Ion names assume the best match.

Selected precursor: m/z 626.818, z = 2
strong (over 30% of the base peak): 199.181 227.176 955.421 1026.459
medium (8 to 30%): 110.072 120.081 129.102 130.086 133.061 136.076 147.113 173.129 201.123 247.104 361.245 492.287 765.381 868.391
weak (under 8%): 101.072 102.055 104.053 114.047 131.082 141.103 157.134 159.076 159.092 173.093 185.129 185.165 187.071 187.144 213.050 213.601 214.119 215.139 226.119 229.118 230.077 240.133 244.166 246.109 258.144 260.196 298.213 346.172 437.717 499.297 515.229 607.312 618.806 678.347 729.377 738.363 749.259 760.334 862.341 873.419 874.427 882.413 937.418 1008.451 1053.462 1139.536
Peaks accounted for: y1 = 147.113 | y2 = 260.196 | y3 = 361.245 | y4 = 492.287 | y5 = 607.312 | y6 = 678.347 | y7 = 765.381 | y8 = 868.391 | y9 = 955.421 | y10 = 1026.459 | y11 = 1139.536 | b2 = 227.176 | b3 = 298.213 | y1-H2O = 129.102 | y1-NH3 = 130.086 | y9-H2O = 937.418 | y10-H2O = 1008.451 | a2 = 199.181 | AS-CO internal = 131.082 | LA-CO internal = 157.134 | AS internal = 159.076 | LA internal = 185.129 | AD internal = 187.071 | TI-CO internal = 187.144 | TI internal = 215.139 | immonium M = 104.053
Putative peptide: LLASCSADMTIK
How sure: 99%
Elemental formula: C52H93N13O18S2; Monoisotopic mass: 1251.6203 Da; Matched intensity: 68%; Bond coverage: 11 of 11; Source protein: Platelet-activating factor acetylhydrolase IB subunit beta (Pafah1b1, P63005); Location: 164-175; Species: Mus musculus

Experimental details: The analysed material came from Mus musculus. Recorded for this sample: strain: C57BL/10J; extract: SDS lysate, MED FASP LysC and trypsin digest. Proteins were cut into peptides with trypsin. Which instrument and fragmentation? Q Exactive HF and HCD.